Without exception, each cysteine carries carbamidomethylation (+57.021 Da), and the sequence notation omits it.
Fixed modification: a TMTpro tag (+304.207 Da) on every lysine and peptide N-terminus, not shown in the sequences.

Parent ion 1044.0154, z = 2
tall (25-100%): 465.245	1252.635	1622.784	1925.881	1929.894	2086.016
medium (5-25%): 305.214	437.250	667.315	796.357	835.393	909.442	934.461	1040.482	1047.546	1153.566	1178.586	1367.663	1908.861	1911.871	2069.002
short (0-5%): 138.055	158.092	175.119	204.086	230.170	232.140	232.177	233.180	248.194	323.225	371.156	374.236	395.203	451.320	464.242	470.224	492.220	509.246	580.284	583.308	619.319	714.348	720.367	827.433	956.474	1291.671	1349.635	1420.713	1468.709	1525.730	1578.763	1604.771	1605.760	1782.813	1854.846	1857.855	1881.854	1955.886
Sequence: CPGTDVIMIESANYGR (confidence 99%)
Modified residues: only the fixed ones; Formula: C82[13C]7H144N22[15N]2O29S2; Calculated mass: 2086.0148 Da; Mass error: +0.7 ppm; Intensity explained: 52%; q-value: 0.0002; Order taken from the database: none
Assigned peaks: 1622.784 is y15+; 465.245 is b1+; 1252.635 is y11+; 437.250 is a1+; 667.315 is y6+; 835.393 is b5+; 1047.546 is b7+; 1040.482 is y9+; 934.461 is b6+; 1153.566 is y10+; 1178.586 is b8+; 1367.663 is y12+; 909.442 is y8+; 796.357 is y7+; 305.214 is intact tag; 1525.730 is y14+; 175.119 is y1+; 1468.709 is y13+; 1605.760 is y15-NH3+; 1604.771 is y15-H2O+; 371.156 is int PGTD; 1420.713 is b10+; 1291.671 is b9+; 470.224 is int PGTDV; 619.319 is b3+; 580.284 is y5+; 583.308 is int PGTDVI; 720.367 is b4+; 492.220 is y4-NH3+; 232.140 is y2+; 395.203 is y3+; 509.246 is y4+; 158.092 is y1-NH3+

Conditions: This one is from Rattus norvegicus. Recorded for this sample: material: hippocampus; time: aged (70 weeks old at start); tmt mix: ethanol gavage and water gavage rats; fraction: 20. Protease used: trypsin. The instrument in this experiment was Q Exactive HF.